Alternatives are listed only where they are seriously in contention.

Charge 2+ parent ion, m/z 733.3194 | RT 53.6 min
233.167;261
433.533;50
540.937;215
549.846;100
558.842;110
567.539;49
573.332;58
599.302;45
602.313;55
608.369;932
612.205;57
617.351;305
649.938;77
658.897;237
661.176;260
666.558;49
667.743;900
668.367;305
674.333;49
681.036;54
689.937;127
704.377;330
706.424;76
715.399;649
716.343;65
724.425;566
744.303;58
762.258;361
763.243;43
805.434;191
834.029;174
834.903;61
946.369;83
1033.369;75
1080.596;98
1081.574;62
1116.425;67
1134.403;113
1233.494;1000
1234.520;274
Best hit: APC[Carbamidomethyl]C[Carbamidomethyl]GDTPSSTVTL
Assignment confidence: 0.90
Modified residues: carbamidomethylation on C3 and carbamidomethylation on C4
Precursor mass error: +1.2 ppm
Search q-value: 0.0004
Assignments:
704.377	y(7)
805.434	y(8) +T
762.258	b(7)
946.369	b(9) +PS
1033.369	b(10) +S
1134.403	b(11) +T
1233.494	b(12) +V
1116.425	b(11)-H2O

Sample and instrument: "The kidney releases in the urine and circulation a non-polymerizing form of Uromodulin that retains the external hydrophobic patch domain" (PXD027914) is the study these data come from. Species: Homo sapiens. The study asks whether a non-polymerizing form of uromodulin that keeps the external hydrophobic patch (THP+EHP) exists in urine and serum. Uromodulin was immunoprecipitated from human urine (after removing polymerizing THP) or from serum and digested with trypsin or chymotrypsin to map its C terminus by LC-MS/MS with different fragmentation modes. Sample details: method: Orbitrap Fusion Lumos, chymotrypsin digest, CID. Digestion protease: chymotrypsin. Fragment ions were generated by CID.